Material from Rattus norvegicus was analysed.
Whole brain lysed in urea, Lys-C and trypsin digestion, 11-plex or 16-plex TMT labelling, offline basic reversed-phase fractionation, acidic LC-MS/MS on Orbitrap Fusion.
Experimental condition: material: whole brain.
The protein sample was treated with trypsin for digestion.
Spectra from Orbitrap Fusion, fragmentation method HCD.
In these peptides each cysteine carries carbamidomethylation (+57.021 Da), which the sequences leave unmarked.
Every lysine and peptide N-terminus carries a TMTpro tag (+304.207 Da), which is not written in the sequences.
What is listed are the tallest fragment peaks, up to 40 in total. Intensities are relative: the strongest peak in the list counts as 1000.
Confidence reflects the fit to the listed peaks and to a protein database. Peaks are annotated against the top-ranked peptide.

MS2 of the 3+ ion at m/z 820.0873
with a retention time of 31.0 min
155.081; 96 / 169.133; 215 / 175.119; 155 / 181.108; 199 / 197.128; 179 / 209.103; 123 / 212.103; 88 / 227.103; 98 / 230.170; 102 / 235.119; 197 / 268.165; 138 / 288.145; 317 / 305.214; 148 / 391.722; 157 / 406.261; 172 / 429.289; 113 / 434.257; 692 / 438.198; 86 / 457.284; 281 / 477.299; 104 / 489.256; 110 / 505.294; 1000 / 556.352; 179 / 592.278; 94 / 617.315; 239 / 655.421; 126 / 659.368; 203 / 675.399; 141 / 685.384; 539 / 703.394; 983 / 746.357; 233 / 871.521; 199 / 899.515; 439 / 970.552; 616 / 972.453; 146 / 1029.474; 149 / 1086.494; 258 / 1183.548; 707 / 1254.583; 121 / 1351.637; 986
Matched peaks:
ion	m/z
y1	175.119
y3	489.256
y4	617.315
y5	746.357
y7	972.453
y8	1029.474
y9	1086.494
y10	1183.548
y10 2+	592.278
y11	1254.583
y12	1351.637
b1	434.257
b2	505.294
b4	703.394
b6	899.515
b7	970.552
b4-H2O	685.384
a1	406.261
a2	477.299
a4	675.399
a6	871.521
int. PG	155.081
int. PV-CO	169.133
int. AH-CO	181.108
int. PV	197.128
int. AH	209.103
int. PGG	212.103
int. PE	227.103
int. HP	235.119
int. PVA	268.165
int. PGGPE	438.198
tag ion	305.214
Putative peptide: EAPTPVAHPAPGGPEEQWQR
Chance of being right: 99%
PTMs: only the fixed ones | Precursor error: +1.6 ppm | Bond coverage: 15 of 19 | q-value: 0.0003 | Organism: Rattus norvegicus | Precursor neutral mass: 2457.240 Da | Residues the ladder does not order: P3-T4, P5-V6, P14-E15, W18-Q19